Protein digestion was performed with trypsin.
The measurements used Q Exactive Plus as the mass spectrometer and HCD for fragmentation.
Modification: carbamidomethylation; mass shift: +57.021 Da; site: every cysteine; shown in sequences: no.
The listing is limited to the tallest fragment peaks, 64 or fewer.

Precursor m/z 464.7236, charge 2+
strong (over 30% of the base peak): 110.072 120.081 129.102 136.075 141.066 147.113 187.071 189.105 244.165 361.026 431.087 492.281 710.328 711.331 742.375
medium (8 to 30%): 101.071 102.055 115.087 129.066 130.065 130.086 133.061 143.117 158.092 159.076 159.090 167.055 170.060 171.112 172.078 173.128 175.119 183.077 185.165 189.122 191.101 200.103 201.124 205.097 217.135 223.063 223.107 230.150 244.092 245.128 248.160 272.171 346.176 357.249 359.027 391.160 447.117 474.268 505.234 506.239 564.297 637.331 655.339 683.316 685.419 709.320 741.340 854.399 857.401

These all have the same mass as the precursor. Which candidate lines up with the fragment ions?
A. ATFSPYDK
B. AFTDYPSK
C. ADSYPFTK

It is C, ADSYPFTK. Tally of matched b and y ions: 2 for A, 3 for B and 7 for C.

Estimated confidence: high
Marked peaks: 147.113 [y1] | 248.160 [y2] | 492.281 [y4] | 655.339 [y5] | 742.375 [y6] | 857.401 [y7] | 187.071 [b2] | 129.102 [y1-H2O] | 130.086 [y1-NH3] | 230.150 [y2-H2O] | 474.268 [y4-H2O] | 637.331 [y5-H2O] | 159.076 [a2] | 346.176 [int. PFT] | 120.081 [F immonium] | 136.075 [Y immonium]